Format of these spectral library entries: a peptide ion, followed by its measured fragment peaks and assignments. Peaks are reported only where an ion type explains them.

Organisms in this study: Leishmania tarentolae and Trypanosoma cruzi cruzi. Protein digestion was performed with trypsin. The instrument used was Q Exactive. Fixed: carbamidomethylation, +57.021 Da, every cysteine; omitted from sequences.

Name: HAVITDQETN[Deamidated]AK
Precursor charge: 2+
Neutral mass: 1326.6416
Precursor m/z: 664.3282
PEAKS
[110.071,82] "Imm-H"
[129.102,10] "y1-18"
[130.086,9] "y1-17"
[147.112,14] "y1"
[181.108,39] "a2"
[209.103,100] "b2"
[218.149,26] "y2"
[290.161,25] "b3-18"
[308.172,37] "b3"
[333.174,10] "y3"
[421.257,9] "b4"
[434.226,15] "y4"
[637.327,8] "b6"
[655.314,11] "precursor-18^2+"
[691.334,7] "y6"
[894.429,7] "b8"
[907.394,21] "y8"
[1020.478,25] "y9"
[1110.497,8] "b10"
[1119.559,37] "y10"
[1190.576,20] "y11"
END
Reliability: 0.99

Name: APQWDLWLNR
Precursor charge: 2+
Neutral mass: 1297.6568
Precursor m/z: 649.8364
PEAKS
[101.071,95] "Imm-Q"
[141.102,52] "a2"
[169.097,30] "b2"
[175.118,55] "y1"
[226.119,60] "internal PQ"
[297.154,15] "b3"
[402.243,35] "y3"
[588.324,33] "y4"
[605.806,14] "y9-17^2+"
[614.318,22] "y9^2+"
[701.409,51] "y5"
[816.433,39] "y6"
[1002.516,100] "y7"
[1113.550,22] "y8-17"
[1130.573,38] "y8"
END
Reliability: 0.99